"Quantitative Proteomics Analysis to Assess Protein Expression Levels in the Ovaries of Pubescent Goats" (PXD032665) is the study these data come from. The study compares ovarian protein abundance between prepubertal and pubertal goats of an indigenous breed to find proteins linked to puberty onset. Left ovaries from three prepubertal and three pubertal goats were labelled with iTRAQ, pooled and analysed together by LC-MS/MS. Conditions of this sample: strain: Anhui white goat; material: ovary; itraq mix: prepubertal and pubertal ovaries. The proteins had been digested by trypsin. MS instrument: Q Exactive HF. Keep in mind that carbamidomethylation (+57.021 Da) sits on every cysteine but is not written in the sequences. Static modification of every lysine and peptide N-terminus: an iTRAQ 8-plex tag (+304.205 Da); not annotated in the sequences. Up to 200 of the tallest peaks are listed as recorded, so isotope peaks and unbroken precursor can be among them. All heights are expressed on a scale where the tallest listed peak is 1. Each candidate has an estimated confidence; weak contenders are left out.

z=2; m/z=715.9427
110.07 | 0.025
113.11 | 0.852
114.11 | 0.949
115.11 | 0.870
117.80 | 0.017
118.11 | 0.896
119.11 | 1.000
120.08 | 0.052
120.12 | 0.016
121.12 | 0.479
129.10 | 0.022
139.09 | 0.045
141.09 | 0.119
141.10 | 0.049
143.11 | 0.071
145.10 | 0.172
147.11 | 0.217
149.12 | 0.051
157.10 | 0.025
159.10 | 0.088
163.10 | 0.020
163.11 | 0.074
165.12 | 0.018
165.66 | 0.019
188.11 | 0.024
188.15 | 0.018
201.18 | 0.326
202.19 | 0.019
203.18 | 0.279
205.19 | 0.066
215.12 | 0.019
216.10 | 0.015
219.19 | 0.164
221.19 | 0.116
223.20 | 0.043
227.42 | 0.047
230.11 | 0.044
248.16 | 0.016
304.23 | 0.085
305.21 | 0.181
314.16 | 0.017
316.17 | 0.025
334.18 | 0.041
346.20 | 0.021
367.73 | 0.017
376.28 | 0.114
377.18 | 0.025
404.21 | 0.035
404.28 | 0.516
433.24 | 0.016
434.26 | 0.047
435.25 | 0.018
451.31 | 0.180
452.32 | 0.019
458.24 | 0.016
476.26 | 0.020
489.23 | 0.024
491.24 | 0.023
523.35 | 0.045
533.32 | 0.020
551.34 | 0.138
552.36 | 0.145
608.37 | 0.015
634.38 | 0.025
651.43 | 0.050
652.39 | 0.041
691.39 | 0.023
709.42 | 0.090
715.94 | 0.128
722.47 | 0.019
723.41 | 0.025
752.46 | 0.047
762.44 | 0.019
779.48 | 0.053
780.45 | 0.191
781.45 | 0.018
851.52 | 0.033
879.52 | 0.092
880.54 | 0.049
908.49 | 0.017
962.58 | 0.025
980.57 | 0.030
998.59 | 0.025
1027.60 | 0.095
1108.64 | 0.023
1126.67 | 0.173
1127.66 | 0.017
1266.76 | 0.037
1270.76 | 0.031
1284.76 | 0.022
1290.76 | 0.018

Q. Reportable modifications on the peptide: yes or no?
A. None.

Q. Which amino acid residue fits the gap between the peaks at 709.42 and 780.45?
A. Gap 71.03: alanine (A), residue mass 71.04.

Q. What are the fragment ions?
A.
451.31: y1
552.36: y2
651.43: y3
722.47: y4
779.48: y5
880.54: y6
1027.60: y7
404.28: b1
551.34: b2
652.39: b3
709.42: b4
780.45: b5
879.52: b6
980.57: b7
634.38: b3-H2O
691.39: b4-H2O
762.44: b5-H2O
376.28: a1
523.35: a2
752.46: a5
715.94: p^2
230.11: TGA internal
305.21: whole tag
113.11: tag reporter
114.11: tag reporter
115.11: tag reporter
118.11: tag reporter
119.11: tag reporter
120.12: tag reporter
121.12: tag reporter
452.32: y1 M+1
781.45: b5 M+1

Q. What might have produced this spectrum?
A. VFTGAVTK
Chance of being right: 0.99

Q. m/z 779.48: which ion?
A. The peak at m/z 779.48 comes from y5, that is, the last 5 residues (GAVTK), charge 1+.